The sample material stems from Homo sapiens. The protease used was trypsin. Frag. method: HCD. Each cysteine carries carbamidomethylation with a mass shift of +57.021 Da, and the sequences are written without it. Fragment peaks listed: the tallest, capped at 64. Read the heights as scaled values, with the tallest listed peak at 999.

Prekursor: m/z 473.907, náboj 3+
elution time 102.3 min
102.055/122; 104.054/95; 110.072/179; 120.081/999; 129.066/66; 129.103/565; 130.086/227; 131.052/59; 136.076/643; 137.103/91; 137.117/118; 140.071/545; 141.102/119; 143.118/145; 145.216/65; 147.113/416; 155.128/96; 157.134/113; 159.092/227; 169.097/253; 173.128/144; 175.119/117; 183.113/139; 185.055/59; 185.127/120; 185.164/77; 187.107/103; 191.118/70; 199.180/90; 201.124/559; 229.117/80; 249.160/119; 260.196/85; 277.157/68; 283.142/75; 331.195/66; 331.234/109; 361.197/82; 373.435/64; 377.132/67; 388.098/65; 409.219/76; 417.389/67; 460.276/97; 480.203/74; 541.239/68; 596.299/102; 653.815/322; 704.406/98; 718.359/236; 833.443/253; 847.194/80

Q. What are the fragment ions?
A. y1 +K = 147.113 | y2 +L = 260.196 | y3 +A = 331.234 | y4 +E = 460.276 | y6 +ML = 704.406 | y7 +E = 833.443 | y10^2 +N(deam)DK = 596.299 | y11^2 +D = 653.815 | b2 +LD = 229.117 | y1-H2O = 129.103 | y1-NH3 = 130.086 | a2 = 201.124 | imm(E) = 102.055 | imm(M) = 104.054

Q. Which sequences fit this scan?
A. LDN(deam)DKEMLEALK
Confidence: 99%
Other contenders: none

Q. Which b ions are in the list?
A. b2.

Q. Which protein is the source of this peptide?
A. Conserved oligomeric Golgi complex subunit 6 (COG6, Q9Y2V7), residues 47 to 58.

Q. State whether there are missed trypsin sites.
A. The number of missed sites is 1: after K5.